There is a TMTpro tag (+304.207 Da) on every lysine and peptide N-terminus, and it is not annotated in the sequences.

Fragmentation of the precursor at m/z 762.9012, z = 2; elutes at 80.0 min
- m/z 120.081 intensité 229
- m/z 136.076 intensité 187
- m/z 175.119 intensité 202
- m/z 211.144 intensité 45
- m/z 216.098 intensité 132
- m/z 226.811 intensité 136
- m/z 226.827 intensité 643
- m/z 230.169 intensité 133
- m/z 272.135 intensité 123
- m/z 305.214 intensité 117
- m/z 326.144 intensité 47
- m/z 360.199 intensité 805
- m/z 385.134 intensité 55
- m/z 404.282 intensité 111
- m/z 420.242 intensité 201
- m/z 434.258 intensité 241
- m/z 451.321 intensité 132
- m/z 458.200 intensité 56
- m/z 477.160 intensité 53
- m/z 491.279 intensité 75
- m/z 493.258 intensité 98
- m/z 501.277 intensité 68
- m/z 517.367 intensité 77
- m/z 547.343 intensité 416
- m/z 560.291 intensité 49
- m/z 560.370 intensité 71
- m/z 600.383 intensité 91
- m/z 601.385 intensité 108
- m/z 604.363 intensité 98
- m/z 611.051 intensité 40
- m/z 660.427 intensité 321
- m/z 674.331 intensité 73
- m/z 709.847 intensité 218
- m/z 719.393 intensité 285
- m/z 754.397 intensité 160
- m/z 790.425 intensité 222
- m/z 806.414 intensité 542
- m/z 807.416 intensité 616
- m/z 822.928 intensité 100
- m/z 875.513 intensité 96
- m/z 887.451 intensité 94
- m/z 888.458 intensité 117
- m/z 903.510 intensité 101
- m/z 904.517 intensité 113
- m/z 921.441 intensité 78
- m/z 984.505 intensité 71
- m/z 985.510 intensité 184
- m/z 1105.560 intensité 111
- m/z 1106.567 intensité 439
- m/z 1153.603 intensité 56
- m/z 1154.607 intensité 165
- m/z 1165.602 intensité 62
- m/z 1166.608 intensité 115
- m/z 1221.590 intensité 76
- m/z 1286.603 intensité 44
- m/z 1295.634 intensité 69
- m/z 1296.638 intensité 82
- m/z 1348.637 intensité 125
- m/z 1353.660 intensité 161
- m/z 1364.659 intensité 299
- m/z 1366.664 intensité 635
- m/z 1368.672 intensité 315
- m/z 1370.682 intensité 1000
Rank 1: DAIDALFDANR (99%)
Elemental formula: C60[13C]7H106N16[15N]2O22 | Monoisotopic mass: 1523.7905 Da | Precursor error: -1.7 ppm | Matched intensity: 29% | Bond coverage: 8 of 10 | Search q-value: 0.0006 | Neutral mass: 1523.788 Da
Peak identities:
- m/z 120.081 intensité 229 imm. F
- m/z 136.076 intensité 187 unknown
- m/z 175.119 intensité 202 y1
- m/z 211.144 intensité 45 unknown
- m/z 216.098 intensité 132 unknown
- m/z 226.811 intensité 136 unknown
- m/z 226.827 intensité 643 unknown
- m/z 230.169 intensité 133 unknown
- m/z 272.135 intensité 123 y2-NH3
- m/z 305.214 intensité 117 tag ion
- m/z 326.144 intensité 47 unknown
- m/z 360.199 intensité 805 y3
- m/z 385.134 intensité 55 unknown
- m/z 404.282 intensité 111 unknown
- m/z 420.242 intensité 201 b1
- m/z 434.258 intensité 241 unknown
- m/z 451.321 intensité 132 unknown
- m/z 458.200 intensité 56 y4-NH3
- m/z 477.160 intensité 53 unknown
- m/z 491.279 intensité 75 b2
- m/z 493.258 intensité 98 unknown
- m/z 501.277 intensité 68 unknown
- m/z 517.367 intensité 77 unknown
- m/z 547.343 intensité 416 unknown
- m/z 560.291 intensité 49 unknown
- m/z 560.370 intensité 71 unknown
- m/z 600.383 intensité 91 unknown
- m/z 601.385 intensité 108 unknown
- m/z 604.363 intensité 98 b3
- m/z 611.051 intensité 40 unknown
- m/z 660.427 intensité 321 unknown
- m/z 674.331 intensité 73 unknown
- m/z 709.847 intensité 218 unknown
- m/z 719.393 intensité 285 b4
- m/z 754.397 intensité 160 unknown
- m/z 790.425 intensité 222 b5
- m/z 806.414 intensité 542 y7
- m/z 807.416 intensité 616 unknown
- m/z 822.928 intensité 100 unknown
- m/z 875.513 intensité 96 a6
- m/z 887.451 intensité 94 unknown
- m/z 888.458 intensité 117 unknown
- m/z 903.510 intensité 101 b6
- m/z 904.517 intensité 113 b6 M+1
- m/z 921.441 intensité 78 y8
- m/z 984.505 intensité 71 unknown
- m/z 985.510 intensité 184 unknown
- m/z 1105.560 intensité 111 y10
- m/z 1106.567 intensité 439 unknown
- m/z 1153.603 intensité 56 unknown
- m/z 1154.607 intensité 165 unknown
- m/z 1165.602 intensité 62 b8
- m/z 1166.608 intensité 115 unknown
- m/z 1221.590 intensité 76 unknown
- m/z 1286.603 intensité 44 unknown
- m/z 1295.634 intensité 69 unknown
- m/z 1296.638 intensité 82 unknown
- m/z 1348.637 intensité 125 unknown
- m/z 1353.660 intensité 161 unknown
- m/z 1364.659 intensité 299 unknown
- m/z 1366.664 intensité 635 unknown
- m/z 1368.672 intensité 315 unknown
- m/z 1370.682 intensité 1000 unknown

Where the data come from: The enzyme used for digestion was trypsin. Instrument used: Orbitrap Fusion Lumos.